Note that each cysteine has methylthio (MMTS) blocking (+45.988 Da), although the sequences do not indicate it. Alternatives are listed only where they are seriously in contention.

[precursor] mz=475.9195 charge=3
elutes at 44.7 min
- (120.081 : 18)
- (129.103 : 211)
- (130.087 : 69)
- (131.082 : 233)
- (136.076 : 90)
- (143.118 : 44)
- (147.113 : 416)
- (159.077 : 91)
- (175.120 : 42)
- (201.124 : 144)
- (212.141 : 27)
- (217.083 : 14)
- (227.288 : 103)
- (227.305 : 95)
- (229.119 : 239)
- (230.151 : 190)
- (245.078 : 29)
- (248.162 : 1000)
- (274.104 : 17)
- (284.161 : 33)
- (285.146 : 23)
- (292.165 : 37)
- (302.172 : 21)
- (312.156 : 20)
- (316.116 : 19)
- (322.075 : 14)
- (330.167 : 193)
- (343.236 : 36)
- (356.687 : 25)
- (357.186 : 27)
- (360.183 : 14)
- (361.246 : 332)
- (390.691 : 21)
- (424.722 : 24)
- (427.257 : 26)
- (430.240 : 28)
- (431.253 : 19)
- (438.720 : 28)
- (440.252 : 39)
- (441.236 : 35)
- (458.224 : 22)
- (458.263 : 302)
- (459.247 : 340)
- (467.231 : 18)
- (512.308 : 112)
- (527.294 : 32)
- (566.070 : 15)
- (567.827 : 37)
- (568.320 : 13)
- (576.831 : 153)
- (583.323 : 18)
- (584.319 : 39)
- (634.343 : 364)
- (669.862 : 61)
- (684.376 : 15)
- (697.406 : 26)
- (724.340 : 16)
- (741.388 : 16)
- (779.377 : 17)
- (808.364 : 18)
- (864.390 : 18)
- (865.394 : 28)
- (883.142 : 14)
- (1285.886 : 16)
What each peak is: y1 175.120 | y4 430.240 | y5 527.294 | y6 584.319 | y7 697.406 | y8 2+ 427.257 | y10 2+ 512.308 | y11 2+ 576.831 | y12 2+ 634.343 | y13 2+ 669.862 | b2 159.077 | b3 274.104 | y11-H2O 2+ 567.827 | y11-NH3 2+ 568.320 | a2 131.082 | internal ADE 316.116
Call: SADEAVRIGPPSAR (very high)
Modified residues: none
Molecular formula: C59H100N20O21
Monoisotopic mass: 1424.7372 Da
Explained intensity: 22%
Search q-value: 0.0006
Measured neutral mass: 1424.737 Da
Stretches of unproven order: A5-V6, P11-A13

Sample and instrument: Biological source: Arabidopsis thaliana. Experimental condition: strain: Col-0; material: seedlings, 7-day-old; extract: streptavidin pull-down of biotinylated proteins, on-bead trypsin digest. Protease for the digest: trypsin. Fragmentation: HCD; instrument: Orbitrap Exploris 480.